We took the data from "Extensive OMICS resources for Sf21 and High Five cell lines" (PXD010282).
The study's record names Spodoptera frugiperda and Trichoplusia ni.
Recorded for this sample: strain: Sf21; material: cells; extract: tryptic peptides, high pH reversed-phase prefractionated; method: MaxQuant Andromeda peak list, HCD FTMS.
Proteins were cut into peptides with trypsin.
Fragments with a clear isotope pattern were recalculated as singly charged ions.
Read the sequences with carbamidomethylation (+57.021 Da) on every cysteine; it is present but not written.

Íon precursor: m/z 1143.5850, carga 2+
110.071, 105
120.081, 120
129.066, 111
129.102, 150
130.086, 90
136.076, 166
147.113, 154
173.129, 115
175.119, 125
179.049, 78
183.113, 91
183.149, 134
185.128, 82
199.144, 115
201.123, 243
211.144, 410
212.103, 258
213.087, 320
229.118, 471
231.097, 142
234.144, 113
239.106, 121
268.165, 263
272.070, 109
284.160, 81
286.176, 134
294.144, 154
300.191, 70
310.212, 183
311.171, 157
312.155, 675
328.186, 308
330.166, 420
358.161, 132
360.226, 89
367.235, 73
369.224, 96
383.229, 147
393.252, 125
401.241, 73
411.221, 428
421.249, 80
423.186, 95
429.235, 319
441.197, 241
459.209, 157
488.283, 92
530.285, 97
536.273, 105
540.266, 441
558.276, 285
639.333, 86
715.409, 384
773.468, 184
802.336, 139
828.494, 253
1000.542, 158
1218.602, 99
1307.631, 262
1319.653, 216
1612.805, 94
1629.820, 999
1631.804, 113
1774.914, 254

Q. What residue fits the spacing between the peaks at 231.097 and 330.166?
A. Delta = 99.069; match: valine (V) (residue mass 99.068).

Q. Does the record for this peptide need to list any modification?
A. Yes, dioxidation on W11.

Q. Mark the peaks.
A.
  147.113 y1
  360.226 y3
  488.283 y4
  715.409 y7
  828.494 y8
  1000.542 y10
  1218.602 y11
  1319.653 y12
  1629.820 y15
  231.097 b2
  330.166 b3
  429.235 b4
  558.276 b5
  129.102 y1-H2O
  130.086 y1-NH3
  1612.805 y15-NH3
  213.087 b2-H2O
  312.155 b3-H2O
  411.221 b4-H2O
  540.266 b5-H2O
  639.333 b6-H2O
  401.241 a4
  530.285 a5
  173.129 int TV-CO
  183.113 int TV-H2O
  199.144 int VV
  201.123 int TV
  212.103 int PN
  229.118 int VE
  300.191 int TVV
  311.171 int VPN
  328.186 int VVE

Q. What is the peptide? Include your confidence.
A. ETVVEVPNVTW(+31.99)GDIGGLQNVK
Certainty: high, 90%